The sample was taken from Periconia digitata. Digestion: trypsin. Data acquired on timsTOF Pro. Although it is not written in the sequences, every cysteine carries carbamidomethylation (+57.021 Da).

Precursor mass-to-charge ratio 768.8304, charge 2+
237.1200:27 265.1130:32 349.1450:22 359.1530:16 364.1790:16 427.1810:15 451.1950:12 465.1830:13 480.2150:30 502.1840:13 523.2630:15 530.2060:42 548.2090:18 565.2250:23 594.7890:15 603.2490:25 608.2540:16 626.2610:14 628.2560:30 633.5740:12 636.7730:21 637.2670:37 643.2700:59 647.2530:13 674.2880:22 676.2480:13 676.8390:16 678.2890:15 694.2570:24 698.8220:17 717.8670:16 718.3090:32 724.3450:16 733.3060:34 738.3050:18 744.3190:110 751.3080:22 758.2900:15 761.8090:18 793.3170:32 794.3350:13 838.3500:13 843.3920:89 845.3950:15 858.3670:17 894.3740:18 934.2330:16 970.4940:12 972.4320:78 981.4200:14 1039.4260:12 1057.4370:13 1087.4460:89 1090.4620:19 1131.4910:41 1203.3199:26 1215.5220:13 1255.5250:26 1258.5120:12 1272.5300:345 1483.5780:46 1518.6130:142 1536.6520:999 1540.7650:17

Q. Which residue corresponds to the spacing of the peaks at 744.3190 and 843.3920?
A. The match is valine (V): gap 99.0730, residue mass 99.0684.

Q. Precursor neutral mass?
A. Mass (neutral) 1535.646 Da, computed as (m/z − 1.00728) × 2.

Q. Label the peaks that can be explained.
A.
m/z 480.2150: y(4)
m/z 643.2700: y(5)
m/z 744.3190: y(6)
m/z 843.3920: y(7)
m/z 972.4320: y(8)
m/z 1087.4460: y(9)
m/z 1215.5220: y(10)
m/z 608.2540: y(10)++
m/z 1272.5300: y(11)
m/z 636.7730: y(11)++
m/z 718.3090: y(12)++
m/z 265.1130: b(2)
m/z 565.2250: b(5)
m/z 694.2570: b(6)
m/z 793.3170: b(7)
m/z 894.3740: b(8)
m/z 1057.4370: b(9)
m/z 626.2610: y(5)-NH3
m/z 1255.5250: y(11)-NH3
m/z 628.2560: y(11)-NH3++
m/z 548.2090: b(5)-NH3
m/z 676.2480: b(6)-H2O
m/z 1039.4260: b(9)-H2O
m/z 1258.5120: b(11)-NH3
m/z 237.1200: a(2)

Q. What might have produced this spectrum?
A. TYGQDEVTYMSDK, near certain